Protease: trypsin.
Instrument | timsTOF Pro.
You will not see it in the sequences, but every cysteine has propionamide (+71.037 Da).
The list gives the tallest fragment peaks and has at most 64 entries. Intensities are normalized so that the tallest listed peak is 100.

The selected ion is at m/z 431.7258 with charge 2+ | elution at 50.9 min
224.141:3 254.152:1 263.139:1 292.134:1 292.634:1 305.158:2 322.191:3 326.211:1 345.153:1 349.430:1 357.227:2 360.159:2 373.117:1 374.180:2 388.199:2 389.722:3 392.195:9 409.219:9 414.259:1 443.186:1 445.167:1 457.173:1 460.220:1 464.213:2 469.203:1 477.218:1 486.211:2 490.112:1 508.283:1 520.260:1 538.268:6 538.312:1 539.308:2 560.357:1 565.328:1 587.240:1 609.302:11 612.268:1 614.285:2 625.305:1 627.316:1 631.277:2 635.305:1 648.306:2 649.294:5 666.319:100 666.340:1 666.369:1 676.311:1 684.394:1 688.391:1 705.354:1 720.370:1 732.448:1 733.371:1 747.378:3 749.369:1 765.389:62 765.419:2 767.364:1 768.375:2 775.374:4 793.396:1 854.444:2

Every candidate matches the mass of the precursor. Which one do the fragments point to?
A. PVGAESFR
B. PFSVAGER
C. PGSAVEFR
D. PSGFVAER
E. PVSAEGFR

A, which is PVGAESFR. The b and y ion matches total 8 for A, 1 for B, 2 for C, 1 for D and 3 for E.

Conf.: 0.99
Peak annotations: 254.152 = b3, 305.158 = y5++, 322.191 = y2, 392.195 = y3-NH3, 409.219 = y3, 520.260 = y4-H2O, 538.268 = y4, 609.302 = y5, 648.306 = y6-H2O, 649.294 = y6-NH3, 666.319 = y6, 747.378 = y7-H2O, 765.389 = y7